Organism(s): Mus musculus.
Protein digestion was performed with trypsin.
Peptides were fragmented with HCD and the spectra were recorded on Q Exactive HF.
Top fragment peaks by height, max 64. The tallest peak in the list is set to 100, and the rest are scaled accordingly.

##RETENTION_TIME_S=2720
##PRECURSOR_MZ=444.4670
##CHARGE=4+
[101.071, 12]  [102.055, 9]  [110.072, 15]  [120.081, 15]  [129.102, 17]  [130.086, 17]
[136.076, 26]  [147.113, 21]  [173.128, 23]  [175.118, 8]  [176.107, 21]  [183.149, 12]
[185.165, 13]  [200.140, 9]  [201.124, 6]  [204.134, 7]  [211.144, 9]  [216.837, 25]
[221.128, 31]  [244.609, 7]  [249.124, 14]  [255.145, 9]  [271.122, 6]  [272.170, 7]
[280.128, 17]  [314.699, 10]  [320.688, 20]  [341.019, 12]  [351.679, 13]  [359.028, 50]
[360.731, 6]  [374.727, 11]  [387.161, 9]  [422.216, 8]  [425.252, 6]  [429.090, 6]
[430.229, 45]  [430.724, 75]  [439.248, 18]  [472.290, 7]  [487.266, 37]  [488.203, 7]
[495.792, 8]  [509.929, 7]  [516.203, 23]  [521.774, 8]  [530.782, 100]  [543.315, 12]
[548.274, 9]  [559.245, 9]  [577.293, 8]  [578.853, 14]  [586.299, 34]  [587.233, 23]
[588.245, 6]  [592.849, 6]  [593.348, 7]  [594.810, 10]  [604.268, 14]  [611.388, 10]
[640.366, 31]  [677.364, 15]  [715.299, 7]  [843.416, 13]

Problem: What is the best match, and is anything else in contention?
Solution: DDREAQSICERVTPR (confident)

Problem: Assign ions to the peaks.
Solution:
mz,ion
101.071,imm(Q)
102.055,imm(E)
175.118,y1
255.145,y2-NH3
272.170,y2
314.699,y5++
387.161,b3
422.216,y7-NH3++
430.724,y7++
472.290,y4
487.266,y8++
516.203,b4
521.774,y9-H2O++
530.782,y9++
559.245,a5
586.299,y10-NH3++
587.233,b5
594.810,y10++
715.299,b6
843.416,y7-NH3